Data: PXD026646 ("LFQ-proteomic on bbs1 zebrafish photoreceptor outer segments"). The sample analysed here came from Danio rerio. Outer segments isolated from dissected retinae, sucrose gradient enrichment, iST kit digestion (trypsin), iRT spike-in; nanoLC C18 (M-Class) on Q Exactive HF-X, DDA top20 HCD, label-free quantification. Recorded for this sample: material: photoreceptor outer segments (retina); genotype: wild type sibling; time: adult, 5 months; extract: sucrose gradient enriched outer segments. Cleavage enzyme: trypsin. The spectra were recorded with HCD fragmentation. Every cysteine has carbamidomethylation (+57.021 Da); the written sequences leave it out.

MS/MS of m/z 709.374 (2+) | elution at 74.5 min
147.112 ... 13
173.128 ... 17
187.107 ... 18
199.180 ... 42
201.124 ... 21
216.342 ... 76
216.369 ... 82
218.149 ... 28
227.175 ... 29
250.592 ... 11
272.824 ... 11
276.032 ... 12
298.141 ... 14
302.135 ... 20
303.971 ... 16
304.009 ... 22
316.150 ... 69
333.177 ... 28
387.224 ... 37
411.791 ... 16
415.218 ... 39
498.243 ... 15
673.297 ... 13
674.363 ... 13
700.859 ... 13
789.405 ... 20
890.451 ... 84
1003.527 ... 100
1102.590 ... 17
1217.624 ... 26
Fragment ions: 147.112 y1 +K; 218.149 y2 +A; 333.177 y3 +D; 674.363 y6 +ELV; 789.405 y7 +D; 890.451 y8 +T; 1003.527 y9 +L; 1102.590 y10 +V; 1217.624 y11 +D; 201.124 b2 +LS; 316.150 b3 +D; 415.218 b4 +V; 298.141 b3-H2O; 173.128 a2; 387.224 a4; 700.859 parent-NH3(2+); 302.135 internal-SDV
Peptide call: LSDVLTDELVDAK
Match probability: 0.99
PTMs: none | Monoisotopic mass: 1416.7348 Da | Intensity explained: 61% | Bonds covered: 9 of 12 | Neutral mass: 1416.733 Da